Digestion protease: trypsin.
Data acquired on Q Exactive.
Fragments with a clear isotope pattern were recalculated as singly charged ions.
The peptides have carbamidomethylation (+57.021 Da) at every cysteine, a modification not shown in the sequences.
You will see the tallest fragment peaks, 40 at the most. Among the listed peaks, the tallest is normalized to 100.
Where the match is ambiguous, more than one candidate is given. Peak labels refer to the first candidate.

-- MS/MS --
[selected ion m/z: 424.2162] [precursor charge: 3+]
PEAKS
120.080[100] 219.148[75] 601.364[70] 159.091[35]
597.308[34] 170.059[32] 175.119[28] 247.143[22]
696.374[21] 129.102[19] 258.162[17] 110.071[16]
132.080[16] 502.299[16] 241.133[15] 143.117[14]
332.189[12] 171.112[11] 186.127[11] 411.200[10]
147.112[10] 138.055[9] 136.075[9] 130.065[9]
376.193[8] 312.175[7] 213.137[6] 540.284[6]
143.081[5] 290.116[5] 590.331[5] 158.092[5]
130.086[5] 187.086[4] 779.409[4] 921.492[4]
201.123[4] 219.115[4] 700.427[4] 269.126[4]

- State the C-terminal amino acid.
  R = arginine.

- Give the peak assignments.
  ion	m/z
y1	175.119
y2	312.175
y3 2+	213.137
y4	540.284
y5	597.308
y6	696.374
y1-NH3	158.092
y7-CH4SO	779.409
a2	258.162
int(AAM[Oxidation])	290.116
Imm-H	110.071
Imm-W	159.091

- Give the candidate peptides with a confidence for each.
  #1 WVAAM[Oxidation]VGDIHR, 99%

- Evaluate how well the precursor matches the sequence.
  Calculated m/z 424.2169 implies an error of -1.6 ppm.

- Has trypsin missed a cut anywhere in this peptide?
  Missed cleavages: none.